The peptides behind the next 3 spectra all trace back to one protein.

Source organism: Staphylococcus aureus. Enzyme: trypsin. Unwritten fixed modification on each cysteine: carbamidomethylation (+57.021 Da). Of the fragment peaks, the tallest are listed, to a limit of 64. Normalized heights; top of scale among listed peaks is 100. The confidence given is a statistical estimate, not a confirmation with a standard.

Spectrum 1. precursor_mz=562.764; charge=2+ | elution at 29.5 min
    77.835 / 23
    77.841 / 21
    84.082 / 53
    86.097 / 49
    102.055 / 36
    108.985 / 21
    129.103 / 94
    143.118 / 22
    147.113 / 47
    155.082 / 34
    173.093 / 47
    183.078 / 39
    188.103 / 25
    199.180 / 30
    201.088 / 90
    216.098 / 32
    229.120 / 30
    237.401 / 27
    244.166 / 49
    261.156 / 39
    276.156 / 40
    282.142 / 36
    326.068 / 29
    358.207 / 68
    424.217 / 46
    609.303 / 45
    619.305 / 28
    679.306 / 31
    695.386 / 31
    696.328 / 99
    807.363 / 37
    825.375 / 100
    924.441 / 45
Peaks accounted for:
  84.082 Imm-K-NH3
  102.055 a1
  129.103 y1-H2O
  147.113 y1
  173.093 a2
  183.078 b2-H2O
  201.088 b2
  229.120 int(VE)
  261.156 y2
  282.142 b3-H2O
  424.217 y3
  609.303 y5
  679.306 y6-NH3
  696.328 y6
  807.363 y7-H2O
  825.375 y7
  924.441 y8
Peptide call: EAVESGQYNK (confidence 99%)

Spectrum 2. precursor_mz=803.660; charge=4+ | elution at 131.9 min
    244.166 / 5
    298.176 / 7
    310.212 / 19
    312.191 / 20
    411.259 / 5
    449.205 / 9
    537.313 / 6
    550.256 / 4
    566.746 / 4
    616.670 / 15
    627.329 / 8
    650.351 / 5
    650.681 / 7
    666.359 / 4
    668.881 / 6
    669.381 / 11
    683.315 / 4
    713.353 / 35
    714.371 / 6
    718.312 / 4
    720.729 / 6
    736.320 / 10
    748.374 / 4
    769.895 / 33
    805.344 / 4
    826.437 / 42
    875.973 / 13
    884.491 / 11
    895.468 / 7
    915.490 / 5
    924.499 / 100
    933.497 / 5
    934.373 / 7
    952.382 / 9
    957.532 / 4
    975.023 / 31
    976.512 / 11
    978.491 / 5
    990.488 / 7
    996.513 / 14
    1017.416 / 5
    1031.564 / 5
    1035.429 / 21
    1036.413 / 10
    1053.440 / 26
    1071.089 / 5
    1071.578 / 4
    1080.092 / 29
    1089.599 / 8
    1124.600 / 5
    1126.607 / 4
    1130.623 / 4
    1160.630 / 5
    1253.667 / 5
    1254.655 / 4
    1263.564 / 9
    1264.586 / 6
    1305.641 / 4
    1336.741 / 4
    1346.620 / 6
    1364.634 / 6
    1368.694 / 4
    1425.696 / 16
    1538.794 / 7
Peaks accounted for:
  298.176 int(TPV)
  310.212 int(PVI)
  312.191 int(TPI)
  411.259 int(ITPV)
  449.205 b4
  537.313 y4
  550.256 b5
  616.670 y16³⁺
  627.329 y10²⁺
  650.351 y17³⁺
  650.681 y17³⁺ M+1
  666.359 y5
  713.353 y12²⁺
  718.312 b7-H2O
  736.320 b7
  769.895 y13²⁺
  805.344 b8-H2O
  826.437 y14²⁺
  875.973 y15²⁺
  895.468 y7
  915.490 y16-H2O²⁺
  924.499 y16²⁺
  934.373 b9-H2O
  952.382 b9
  975.023 y17²⁺
  978.491 y8-H2O
  996.513 y8
  1031.564 y18²⁺
  1035.429 b10-H2O
  1053.440 b10
  1071.089 y19-H2O²⁺
  1071.578 y19-NH3²⁺
  1080.092 y19²⁺
  1124.600 y9
  1130.623 y20²⁺
  1253.667 y10
  1263.564 b12
  1346.620 b13-H2O
  1364.634 b13
  1368.694 y11
  1425.696 y12
  1538.794 y13
Peptide call: LGYDTGESETPITPVIIGDEKTTQEFSKR (confidence 99%)

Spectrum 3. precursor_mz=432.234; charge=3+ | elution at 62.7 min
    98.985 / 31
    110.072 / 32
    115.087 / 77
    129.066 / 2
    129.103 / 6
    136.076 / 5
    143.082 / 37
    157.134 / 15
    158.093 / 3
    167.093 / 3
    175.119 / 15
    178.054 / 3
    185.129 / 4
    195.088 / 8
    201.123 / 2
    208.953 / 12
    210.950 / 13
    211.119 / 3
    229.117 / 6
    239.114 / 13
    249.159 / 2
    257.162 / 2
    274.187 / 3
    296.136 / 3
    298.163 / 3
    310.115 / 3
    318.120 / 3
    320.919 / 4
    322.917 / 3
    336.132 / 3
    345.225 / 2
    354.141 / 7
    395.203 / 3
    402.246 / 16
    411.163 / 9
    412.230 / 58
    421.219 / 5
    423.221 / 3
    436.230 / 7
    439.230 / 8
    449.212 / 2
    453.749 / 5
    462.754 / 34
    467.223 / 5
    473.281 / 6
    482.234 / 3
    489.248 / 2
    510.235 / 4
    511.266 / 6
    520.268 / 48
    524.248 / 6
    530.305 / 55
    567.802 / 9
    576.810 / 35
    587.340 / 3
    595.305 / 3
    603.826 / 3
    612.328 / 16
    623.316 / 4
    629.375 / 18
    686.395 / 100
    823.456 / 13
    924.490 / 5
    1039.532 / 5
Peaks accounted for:
  110.072 Imm-H
  115.087 a2
  129.066 int(GA)
  143.082 b2
  157.134 int(AI-CO)
  158.093 y1-NH3
  167.093 int(HG-CO)
  175.119 y1
  185.129 int(AI)
  195.088 int(HG)
  201.123 int(ID-CO)
  211.119 int(TH-CO)
  229.117 int(ID)
  239.114 int(TH)
  257.162 y2-NH3
  274.187 y2
  296.136 int(THG)
  336.132 int(DTH-H2O)
  345.225 y3
  354.141 int(DTH)
  395.203 int(THGV)
  402.246 y4
  411.163 int(DTHG)
  412.230 y9²⁺
  453.749 y10-H2O²⁺
  462.754 y10²⁺
  467.223 int(IDTH)
  473.281 y5
  520.268 y11²⁺
  530.305 y6
  567.802 y12-H2O²⁺
  576.810 y12²⁺
  612.328 y13²⁺
  629.375 y7
  686.395 y8
  823.456 y9
  1039.532 y11
Peptide call: AAIDTHGVGAGAVR (confidence 99%)

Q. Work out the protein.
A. Putative pyridoxal phosphate-dependent acyltransferase (SAV0550, P60121).

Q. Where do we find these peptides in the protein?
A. AAIDTHGVGAGAVR (66-79), EAVESGQYNK (166-175), LGYDTGESETPITPVIIGDEKTTQEFSKR (314-342).

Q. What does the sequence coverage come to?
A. The covered part amounts to 53 of 395 residues (13%).